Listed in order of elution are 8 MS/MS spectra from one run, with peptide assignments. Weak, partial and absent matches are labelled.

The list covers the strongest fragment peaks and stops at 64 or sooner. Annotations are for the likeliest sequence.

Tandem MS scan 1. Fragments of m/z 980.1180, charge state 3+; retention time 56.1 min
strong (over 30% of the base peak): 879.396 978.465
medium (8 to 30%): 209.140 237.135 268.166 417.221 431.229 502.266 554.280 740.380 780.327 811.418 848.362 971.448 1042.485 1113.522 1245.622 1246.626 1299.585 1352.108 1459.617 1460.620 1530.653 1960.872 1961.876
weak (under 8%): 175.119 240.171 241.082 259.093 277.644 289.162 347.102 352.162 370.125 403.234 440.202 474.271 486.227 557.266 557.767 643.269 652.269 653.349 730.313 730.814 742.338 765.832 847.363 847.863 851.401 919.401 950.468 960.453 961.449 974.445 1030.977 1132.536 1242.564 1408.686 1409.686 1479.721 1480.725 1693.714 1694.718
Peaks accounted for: 175.119 y1; 209.140 a2; 237.135 b2; 268.166 internal PGL; 277.644 y5++; 289.162 y2; 347.102 internal C[Carbamidomethyl]GE; 352.162 b3; 417.221 y4; 431.229 internal PGLY; 440.202 b8++; 486.227 y9++; 502.266 internal PGLYA; 554.280 y5; 557.266 y11++; 557.767 b11-H2O++; 652.269 b6; 653.349 y6; 730.313 y14++; 730.814 y14++ isotope; 740.380 y7; 765.832 y15++; 780.327 b7; 811.418 y8; 847.363 y16++; 851.401 a8; 879.396 b8; 950.468 a9; 960.453 b9-H2O; 961.449 b9-H2O isotope; 971.448 y9; 974.445 parent-NH3+++; 978.465 b9; 1042.485 y10; 1113.522 y11; 1132.536 b11; 1242.564 y12; 1245.622 b12; 1246.626 b12 isotope; 1299.585 y13; 1408.686 b13; 1409.686 b13 isotope; 1459.617 y14; 1460.620 y14 isotope; 1479.721 b14; 1480.725 b14 isotope; 1530.653 y15; 1693.714 y16; 1694.718 y16 isotope; 1960.872 y19; 1961.876 y19 isotope
Interpretation: HVN[Deamidated]GQDQVVPGLYAC[Carbamidomethyl]GEAAC[Carbamidomethyl]ASVHGANR
Assignment confidence: confident, 99%
Other possibilities: n/a
Explained intensity: 89% | Observed mass: 2937.332 Da | Residues the ladder does not order: H1-V2, G4-D6, P10-G11, G25-A26

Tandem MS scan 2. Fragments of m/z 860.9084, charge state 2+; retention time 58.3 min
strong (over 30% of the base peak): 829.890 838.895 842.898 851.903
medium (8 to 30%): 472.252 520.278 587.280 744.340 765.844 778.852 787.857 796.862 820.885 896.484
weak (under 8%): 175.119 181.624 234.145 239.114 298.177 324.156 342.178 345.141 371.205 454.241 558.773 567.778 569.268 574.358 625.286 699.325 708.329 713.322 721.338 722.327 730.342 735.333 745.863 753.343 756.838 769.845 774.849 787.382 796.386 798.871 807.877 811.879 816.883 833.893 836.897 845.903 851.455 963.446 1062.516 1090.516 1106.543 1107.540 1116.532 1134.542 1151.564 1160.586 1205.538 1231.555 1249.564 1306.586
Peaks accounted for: 234.145 y2; 239.114 internal TH; 298.177 internal SLP; 345.141 b3; 371.205 y3; 454.241 y4-H2O; 472.252 y4; 569.268 y5-H2O; 587.280 y5; 735.333 b13-H2O++; 744.340 b13++; 745.863 y13++; 778.852 b14-H2O++; 787.382 y14-H2O++; 787.857 b14++; 796.386 y14++; 851.903 parent-H2O++; 896.484 y8; 1106.543 a10; 1116.532 b10-H2O; 1134.542 b10; 1231.555 b11-H2O; 1249.564 b11
Interpretation: ETNLESLPLVDTHSK with a calcium ion in place of two protons (+37.947 Da); the site is not settled
Assignment confidence: fairly confident, 90%
Other possibilities: n/a
From protein: Vimentin (VIM, P48670) | Observed mass: 1719.802 Da

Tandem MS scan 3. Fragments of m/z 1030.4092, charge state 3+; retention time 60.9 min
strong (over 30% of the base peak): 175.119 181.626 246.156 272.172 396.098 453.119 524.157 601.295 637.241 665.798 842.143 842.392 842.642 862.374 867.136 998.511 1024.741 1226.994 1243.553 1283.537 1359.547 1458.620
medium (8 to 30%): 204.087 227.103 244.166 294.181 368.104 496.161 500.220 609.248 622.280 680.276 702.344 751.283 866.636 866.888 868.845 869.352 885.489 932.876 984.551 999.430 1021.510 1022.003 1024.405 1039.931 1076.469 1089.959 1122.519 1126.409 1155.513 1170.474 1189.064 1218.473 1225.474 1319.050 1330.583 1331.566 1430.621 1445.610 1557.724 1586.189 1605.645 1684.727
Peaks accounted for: 175.119 y1; 227.103 internal PE; 246.156 y2; 368.104 a3; 396.098 b3; 453.119 b4; 496.161 a5; 500.220 y8++; 524.157 b5; 601.295 y5; 609.248 a6; 622.280 y10++; 637.241 b6; 665.798 y11++; 702.344 y6; 751.283 b7; 862.374 y7; 868.845 y14++; 869.352 y14++ isotope; 932.876 y15++; 999.430 y8; 1024.405 parent-H2O+++; 1024.741 parent-NH3+++; 1089.959 y18++; 1126.409 b10; 1218.473 y20-NH3++; 1225.474 b11; 1226.994 y20++; 1243.553 y10; 1283.537 y21++; 1319.050 y22++; 1330.583 y11; 1445.610 y12; 1605.645 y13
Interpretation: C[Pyro-carbamidomethyl]DHGAINC[Carbamidomethyl]TNVQMC[Carbamidomethyl]DSPFHC[Carbamidomethyl]TPEEAR
Assignment confidence: leaning, 70%
Other possibilities: n/a
Observed mass: 3088.206 Da

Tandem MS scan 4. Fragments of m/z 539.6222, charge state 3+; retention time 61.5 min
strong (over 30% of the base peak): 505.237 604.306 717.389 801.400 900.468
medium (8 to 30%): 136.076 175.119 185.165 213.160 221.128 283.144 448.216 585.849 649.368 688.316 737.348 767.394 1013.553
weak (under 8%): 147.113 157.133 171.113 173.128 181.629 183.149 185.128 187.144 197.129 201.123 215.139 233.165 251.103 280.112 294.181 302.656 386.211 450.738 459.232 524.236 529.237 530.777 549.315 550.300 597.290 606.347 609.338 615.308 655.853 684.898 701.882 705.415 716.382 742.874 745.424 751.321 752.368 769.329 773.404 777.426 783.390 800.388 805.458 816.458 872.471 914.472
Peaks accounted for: 175.119 y1; 185.165 internal IV-CO; 213.160 internal IV; 302.656 y6++; 448.216 y4; 450.738 b8++; 505.237 y5; 604.306 y6; 688.316 b6; 717.389 y7; 773.404 a7; 783.390 b7-H2O; 801.400 b7; 816.458 y8; 872.471 a8; 900.468 b8; 1013.553 b9
Interpretation: KSDIDEIVLVGGS[Formyl]TR
Assignment confidence: tentative, 55%
Other possibilities: KSDIDEIVLVGGST[Formyl]R (doubtful, 30%)
The site of the modification is ambiguous.
Observed mass: 1615.845 Da

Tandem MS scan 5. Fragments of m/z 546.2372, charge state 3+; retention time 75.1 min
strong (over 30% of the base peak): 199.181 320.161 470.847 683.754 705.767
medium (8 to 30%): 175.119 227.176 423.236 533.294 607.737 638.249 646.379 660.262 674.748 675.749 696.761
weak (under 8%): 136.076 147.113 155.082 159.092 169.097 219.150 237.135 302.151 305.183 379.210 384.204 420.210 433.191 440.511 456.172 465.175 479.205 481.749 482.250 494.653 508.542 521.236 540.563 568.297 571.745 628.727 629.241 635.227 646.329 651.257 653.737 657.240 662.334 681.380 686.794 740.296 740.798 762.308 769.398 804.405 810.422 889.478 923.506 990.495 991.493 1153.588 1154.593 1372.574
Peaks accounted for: 175.119 y1; 199.181 a2; 227.176 b2; 302.151 internal PGF; 423.236 y3; 433.191 internal PGFM; 470.847 y12+++; 508.542 y13+++; 540.563 parent-NH3+++; 628.727 y10++; 657.240 y11++; 696.761 y12-H2O++; 705.767 y12++; 762.308 y13++
Interpretation: IIPGFMC[Carbamidomethyl]QGGDFTR with a calcium ion in place of two protons (+37.947 Da) (unlocalised)
Assignment confidence: tentative, 40%
Other possibilities: n/a
Observed mass: 1635.690 Da

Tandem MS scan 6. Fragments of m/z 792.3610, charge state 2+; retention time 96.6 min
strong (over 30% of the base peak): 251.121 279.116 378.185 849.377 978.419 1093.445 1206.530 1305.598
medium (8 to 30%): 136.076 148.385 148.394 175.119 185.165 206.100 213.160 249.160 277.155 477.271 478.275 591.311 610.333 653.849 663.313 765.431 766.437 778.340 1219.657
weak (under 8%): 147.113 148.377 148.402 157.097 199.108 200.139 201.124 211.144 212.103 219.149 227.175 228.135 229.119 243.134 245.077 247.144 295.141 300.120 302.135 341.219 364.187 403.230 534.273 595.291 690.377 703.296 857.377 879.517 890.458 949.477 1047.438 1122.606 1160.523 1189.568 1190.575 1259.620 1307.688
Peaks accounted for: 175.119 y1; 185.165 internal VL-CO; 201.124 internal LD-CO; 213.160 internal VL; 219.149 internal FV-CO; 229.119 internal LD; 245.077 internal DE; 247.144 internal FV; 251.121 a2; 279.116 b2; 378.185 b3; 403.230 y3; 534.273 y4; 663.313 y5; 778.340 y6; 849.377 y7; 978.419 y8; 1093.445 y9; 1206.530 y10; 1305.598 y11
Interpretation: MFVLDEADEMLS[Formyl]R
Assignment confidence: fairly confident, 90%
Other possibilities: n/a
Explained intensity: 65% | Observed mass: 1582.707 Da | Residues the ladder does not order: M1-F2, L11-S12

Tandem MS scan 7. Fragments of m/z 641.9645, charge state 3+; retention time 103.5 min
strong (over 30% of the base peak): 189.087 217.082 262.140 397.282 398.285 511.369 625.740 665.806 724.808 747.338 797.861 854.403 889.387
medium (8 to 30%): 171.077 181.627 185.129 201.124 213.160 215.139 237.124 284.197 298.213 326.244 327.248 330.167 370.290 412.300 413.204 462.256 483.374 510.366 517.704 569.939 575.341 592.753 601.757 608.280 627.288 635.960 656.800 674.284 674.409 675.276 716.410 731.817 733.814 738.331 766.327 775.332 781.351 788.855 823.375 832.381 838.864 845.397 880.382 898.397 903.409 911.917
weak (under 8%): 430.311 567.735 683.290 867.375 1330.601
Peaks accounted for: 189.087 a2; 201.124 internal IS; 213.160 internal VI; 215.139 internal IT; 217.082 b2; 262.140 y2; 330.167 b3; 413.204 b4-H2O; 462.256 y4; 569.939 y15+++; 575.341 y5; 608.280 y16+++; 635.960 parent-H2O+++; 656.800 y12-H2O++; 665.806 y12++; 674.409 y6; 738.331 y13-H2O++; 747.338 y13++; 788.855 y14-H2O++; 797.861 y14++; 845.397 y15-H2O++; 854.403 y15++; 903.409 y16-NH3++; 911.917 y16++; 1330.601 y12
Interpretation: TDITYPAGFMDVISIDK with a calcium ion in place of two protons (+37.947 Da); the site is not settled
Assignment confidence: fairly confident, 90%
Other possibilities: n/a
Observed mass: 1922.872 Da

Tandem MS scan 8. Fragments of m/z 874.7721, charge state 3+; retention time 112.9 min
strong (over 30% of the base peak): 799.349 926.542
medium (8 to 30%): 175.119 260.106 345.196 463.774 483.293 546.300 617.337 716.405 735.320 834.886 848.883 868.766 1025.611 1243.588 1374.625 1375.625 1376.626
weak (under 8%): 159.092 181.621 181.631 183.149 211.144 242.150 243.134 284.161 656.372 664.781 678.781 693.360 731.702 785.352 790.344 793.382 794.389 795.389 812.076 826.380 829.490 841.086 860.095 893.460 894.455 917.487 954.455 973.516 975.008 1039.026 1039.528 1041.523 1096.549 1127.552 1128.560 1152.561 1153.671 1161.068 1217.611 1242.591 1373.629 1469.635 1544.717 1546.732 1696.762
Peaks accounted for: 175.119 y1; 183.149 internal PL-CO; 211.144 internal PL; 242.150 internal LQ; 243.134 internal IE; 284.161 b3-H2O; 463.774 y9++; 546.300 y5; 617.337 y6; 716.405 y7; 812.076 y22+++; 829.490 y8; 841.086 y23+++; 868.766 parent-H2O+++; 917.487 y17++; 926.542 y9; 975.008 y18++; 1025.611 y10; 1039.026 y19++; 1039.528 y19++ isotope; 1096.549 y20++; 1152.561 y21-NH3++; 1153.671 y11; 1161.068 y21++; 1217.611 y22++; 1469.635 b13; 1696.762 b15
Interpretation: TSIEDQDELSSLLQVPLVAGTVNR with a calcium ion in place of two protons (+37.947 Da); the site is not settled
Assignment confidence: fairly confident, 90%
Other possibilities: n/a
From protein: Eukaryotic translation initiation factor 6 (Eif6, G3HAQ2) | Observed mass: 2621.294 Da

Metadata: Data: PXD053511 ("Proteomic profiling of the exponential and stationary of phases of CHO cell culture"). The sample was prepared from Cricetulus griseus. Experimental condition: strain: CHO-K1GS (non-antibody producing); material: cell pellet; medium: CD FortiCHO with 4 mM L-glutamine; treatment: cycloheximide before harvest; dose: 100 µg/ml for 5 min; time: 96 h (exponential phase). Cleaved with trypsin. Spectra from Orbitrap Eclipse, fragmentation method HCD.